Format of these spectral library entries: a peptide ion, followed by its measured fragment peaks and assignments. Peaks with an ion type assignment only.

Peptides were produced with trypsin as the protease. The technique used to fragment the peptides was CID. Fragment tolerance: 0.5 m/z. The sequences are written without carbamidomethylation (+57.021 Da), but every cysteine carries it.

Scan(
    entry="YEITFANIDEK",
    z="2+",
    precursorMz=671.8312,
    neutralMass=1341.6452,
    moz=[265.18, 276.22, 293.19, 391.28, 406.25, 489.28, 504.16, 507.26, 516.82, 689.35, 690.37, 707.28, 725.41, 836.43, 837.47, 937.46, 938.47, 952.49, 1050.53, 1051.56, 1067.45],
    int=[21, 6, 48, 10, 14, 7, 8, 12, 7, 66, 16, 7, 7, 66, 16, 100, 27, 6, 86, 26, 7],
    label=["a2", "y2", "b2", "y3", "b3", "b4-H2O", "y4", "b4", "y9-H2O^2+", "y6", "y6 13C", "b6-H2O", "b6", "y7", "y7 13C", "y8", "y8 13C", "b8", "y9", "y9 13C", "b9"]
)
Confidence: 0.99

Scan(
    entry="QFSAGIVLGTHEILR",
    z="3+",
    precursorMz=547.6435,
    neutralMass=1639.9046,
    moz=[334.38, 346.25, 384.86, 401.35, 404.43, 413.45, 417.25, 456.19, 469.96, 473.21, 576.00, 586.29, 595.58, 604.56, 640.15, 667.41, 668.51, 674.53, 683.70, 685.39, 686.37, 768.48, 798.52, 807.54, 825.50, 826.47, 938.56],
    int=[11, 8, 7, 10, 6, 31, 9, 11, 43, 6, 18, 20, 5, 100, 27, 18, 10, 9, 61, 23, 10, 7, 5, 7, 29, 9, 8],
    label=["y5^2+", "b3-NH3", "y6^2+", "y3", "y7-H2O^2+", "y7^2+", "b4-NH3", "y13^3+", "y8^2+", "b5-H2O", "y10^2+", "b6-H2O", "y11-H2O^2+", "y11^2+", "y12^2+", "y5", "y5 13C", "y13-H2O^2+", "y13^2+", "b7-H2O", "b7-H2O 13C", "y6", "b8-H2O", "y7-H2O", "y7", "y7 13C", "y8"]
)
Confidence: 0.99

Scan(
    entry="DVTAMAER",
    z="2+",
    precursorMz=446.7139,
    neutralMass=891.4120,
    moz=[187.11, 215.13, 288.25, 289.24, 316.25, 358.27, 369.26, 375.29, 506.26, 507.31, 518.27, 577.21, 678.37, 679.39],
    int=[29, 21, 12, 19, 13, 9, 23, 16, 52, 15, 9, 32, 100, 27],
    label=["a2", "b2", "a3", "y5^2+", "b3", "y3-NH3", "b4-H2O", "y3", "y4", "y4 13C", "b5", "y5", "y6", "y6 13C"]
)
Confidence: 0.98

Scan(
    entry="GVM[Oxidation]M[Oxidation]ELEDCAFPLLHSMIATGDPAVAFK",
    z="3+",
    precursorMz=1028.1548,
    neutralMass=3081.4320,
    moz=[632.44, 633.43, 723.21, 804.41, 822.16, 884.76, 905.44, 1054.29, 1064.74, 1073.92, 1089.68, 1131.39, 1168.65, 1195.87, 1226.35, 1252.06, 1307.70, 1308.69, 1315.48, 1390.39],
    int=[45, 13, 9, 22, 7, 100, 11, 13, 7, 25, 24, 52, 8, 59, 8, 24, 11, 8, 25, 25],
    label=["y6", "y6 13C", "y14^2+", "y8", "b7", "y17^2+", "y9", "b18^2+", "y20-H2O^2+", "y20^2+", "y11 or b19^2+", "y21^2+", "b21^2+", "y22^2+", "b22^2+", "y23^2+", "y13", "y13 13C", "b11", "y25^2+"]
)
Confidence: 0.99

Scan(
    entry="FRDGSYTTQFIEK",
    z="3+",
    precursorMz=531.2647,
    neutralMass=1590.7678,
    moz=[276.24, 354.91, 383.51, 389.34, 536.25, 537.30, 563.26, 602.36, 658.78, 664.41, 665.39, 723.57, 726.31, 727.31, 765.40, 766.43, 866.51],
    int=[22, 21, 41, 25, 62, 22, 53, 26, 29, 100, 35, 74, 81, 29, 68, 28, 25],
    label=["y2", "b6-H2O^2+", "y6^2+", "y3", "y4", "y4 13C", "b5", "b10^2+", "b11^2+", "y5", "y5 13C", "b12^2+", "b6", "b6 13C", "y6", "y6 13C", "y7"]
)
Confidence: 0.99